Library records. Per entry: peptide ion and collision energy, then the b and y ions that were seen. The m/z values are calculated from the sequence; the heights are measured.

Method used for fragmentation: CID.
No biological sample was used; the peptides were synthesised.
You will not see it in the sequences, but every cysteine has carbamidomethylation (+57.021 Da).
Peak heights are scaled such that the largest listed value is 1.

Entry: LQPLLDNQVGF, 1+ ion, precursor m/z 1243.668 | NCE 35
564.278 : 0.02 y5
565.371 : 0.03 b5
679.305 : 0.02 y6
680.398 : 0.02 b6
792.389 : 0.07 y7
794.441 : 0.05 b7
905.473 : 0.14 y8
922.499 : 0.13 b8
1002.525 : 1.00 y9
1021.568 : 0.41 b9
1078.589 : 0.10 b10

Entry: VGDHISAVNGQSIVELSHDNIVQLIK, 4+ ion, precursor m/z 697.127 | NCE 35
300.708 : 0.02 y5++
390.206 : 0.04 b8++
447.227 : 0.07 b9++
471.785 : 0.02 y8++
475.738 : 0.05 b10++
501.340 : 0.03 y4
503.287 : 0.01 y13+++
522.267 : 0.04 b5
539.767 : 0.09 b11++
540.314 : 0.18 y9++
540.982 : 0.05 y14+++
569.993 : 0.02 y15+++
583.830 : 0.20 y10++
600.408 : 0.15 y5
609.299 : 0.04 b6
612.679 : 0.12 y16+++
615.315 : 0.01 b18+++
631.686 : 0.09 y17+++
639.826 : 0.03 b13++
640.372 : 0.13 y11++
653.657 : 0.02 b19+++
669.701 : 0.06 y18+++
680.336 : 0.18 b7
689.360 : 0.02 b14++
704.893 : 0.13 y12++
713.492 : 0.02 y6
729.366 : 0.06 b21+++
753.881 : 0.01 b15++
754.428 : 1.00 y13++
755.413 : 0.21 y21+++
762.389 : 0.02 b22+++
779.405 : 0.18 b8
793.108 : 0.01 y22+++
805.075 : 0.02 b23+++
810.970 : 0.46 y14++
827.535 : 0.02 y7
842.770 : 0.06 b24+++
853.939 : 0.03 b17++
854.486 : 0.79 y15++
880.464 : 0.09 b25+++
893.448 : 0.06 b9
918.515 : 0.13 y16++
922.469 : 0.01 b18++
942.562 : 0.02 y8
947.026 : 0.19 y17++
950.469 : 0.02 b10
979.982 : 0.01 b19++
1004.047 : 0.15 y18++
1037.003 : 0.11 b20++
1078.528 : 0.02 b11
1079.621 : 0.02 y9
1093.545 : 0.03 b21++

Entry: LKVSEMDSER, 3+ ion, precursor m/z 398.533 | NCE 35
175.119 : 0.05 y1
196.100 : 0.06 y3++
242.186 : 0.22 b2
253.614 : 0.15 y4++
279.168 : 0.12 b5++
304.162 : 0.11 y2
319.134 : 0.35 y5++
341.255 : 0.03 b3
344.689 : 0.39 b6++
383.655 : 0.04 y6++
391.194 : 0.48 y3
427.171 : 0.04 y7++
428.287 : 0.04 b4
445.718 : 0.04 b8++
476.706 : 0.33 y8++
506.221 : 1.00 y4
510.239 : 0.01 b9++
540.753 : 0.24 y9++
557.329 : 0.30 b5
637.261 : 0.14 y5
688.370 : 0.10 b6
766.304 : 0.02 y6
803.397 : 0.02 b7

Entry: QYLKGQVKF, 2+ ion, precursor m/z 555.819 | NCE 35
294.181 : 0.33 y2
405.213 : 0.17 b3
473.279 : 1.00 b8++
491.790 : 0.17 y8++
533.308 : 0.33 b4
578.330 : 0.50 y5
706.425 : 0.17 y6
817.457 : 0.33 b7
819.509 : 0.33 y7

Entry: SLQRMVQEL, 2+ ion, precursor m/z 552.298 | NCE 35
201.123 : 0.03 b2
243.145 : 0.20 b4++
261.145 : 0.09 y2
329.182 : 0.02 b3
389.203 : 0.19 y3
422.229 : 0.06 b7++
452.239 : 0.09 y7++
485.283 : 0.07 b4
486.750 : 1.00 b8++
488.271 : 0.07 y4
616.324 : 0.09 b5
619.312 : 0.04 y5
715.392 : 0.51 b6
775.413 : 0.05 y6
843.451 : 0.46 b7
903.472 : 0.08 y7
972.493 : 0.09 b8

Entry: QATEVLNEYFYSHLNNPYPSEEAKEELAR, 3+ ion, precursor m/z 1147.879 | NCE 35
359.240 : 0.02 y3
488.283 : 0.05 y4
529.262 : 0.03 b5
581.291 : 0.03 y10++
617.325 : 0.07 y5
629.817 : 0.33 y11++
642.346 : 0.02 b6
711.349 : 0.04 y12++
745.420 : 0.05 y6
759.875 : 0.34 y13++
816.457 : 0.22 y7
848.404 : 0.02 b14++
873.918 : 0.15 y15++
885.431 : 0.02 b8
930.460 : 0.18 y16++
945.500 : 0.11 y8
962.447 : 0.03 b16++
998.990 : 0.21 y17++
1042.506 : 0.44 y18++
1048.495 : 0.09 b9
1074.543 : 0.04 y9
1092.505 : 0.06 b18++
1124.037 : 0.33 y19++
1161.575 : 0.07 y10
1195.563 : 0.01 b10
1197.572 : 0.39 y20++
1258.627 : 0.66 y11
1279.103 : 0.60 y21++
1313.590 : 0.02 b22++
1343.625 : 0.30 y22++
1349.109 : 0.01 b23++
1358.626 : 0.01 b11
1400.646 : 0.95 y23++
1421.691 : 0.06 y12
1445.658 : 0.02 b12
1457.188 : 1.00 y24++
1477.678 : 0.01 b25++
1506.722 : 0.34 y25++
1518.743 : 0.25 y13
1542.199 : 0.04 b26++
1571.244 : 0.17 y26++
1582.717 : 0.03 b13
1598.741 : 0.01 b27++
1621.767 : 0.35 y27++
1632.786 : 0.05 y14
1634.260 : 0.05 b28++
1657.286 : 0.02 y28++
1695.801 : 0.03 b14
1746.829 : 0.04 y15
1809.844 : 0.02 b15
1859.913 : 0.02 y16
1923.887 : 0.03 b16

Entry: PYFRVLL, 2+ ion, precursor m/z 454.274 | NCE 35
132.102 : 0.02 y1
245.186 : 0.04 y2
261.123 : 0.24 b2
282.650 : 0.03 b4++
332.184 : 0.09 b5++
388.726 : 0.85 b6++
408.192 : 0.02 b3
500.355 : 0.07 y4
564.293 : 0.05 b4
647.424 : 1.00 y5
663.361 : 0.12 b5
776.445 : 0.19 b6
810.487 : 0.26 y6

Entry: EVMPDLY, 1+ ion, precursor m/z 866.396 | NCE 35
295.165 : 0.05 y2
360.159 : 0.01 b3
410.192 : 0.01 y3
457.212 : 0.04 b4
507.245 : 1.00 y4
572.238 : 0.08 b5
638.285 : 0.30 y5
685.323 : 0.85 b6

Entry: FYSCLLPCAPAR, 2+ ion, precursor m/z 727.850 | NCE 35
246.156 : 0.01 y2
311.139 : 0.02 b2
343.209 : 0.05 y3
392.710 : 0.02 y7++
398.171 : 0.02 b3
414.246 : 0.01 y4
449.252 : 0.02 y8++
529.268 : 0.01 y9++
558.202 : 0.03 b4
572.784 : 0.03 y10++
574.277 : 0.03 y5
654.315 : 0.03 y11++
671.286 : 1.00 b5
784.370 : 0.57 b6
897.497 : 0.12 y8
1041.453 : 0.02 b8
1057.528 : 0.04 y9
1112.490 : 0.04 b9
1144.560 : 0.05 y10
1280.580 : 0.02 b11
1307.624 : 0.01 y11

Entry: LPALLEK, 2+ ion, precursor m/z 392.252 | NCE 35
147.113 : 0.02 y1
211.144 : 0.07 b2
282.181 : 0.02 b3
335.710 : 1.00 y6++
502.324 : 0.03 y4
573.361 : 0.27 y5
637.392 : 0.02 b6
670.413 : 0.34 y6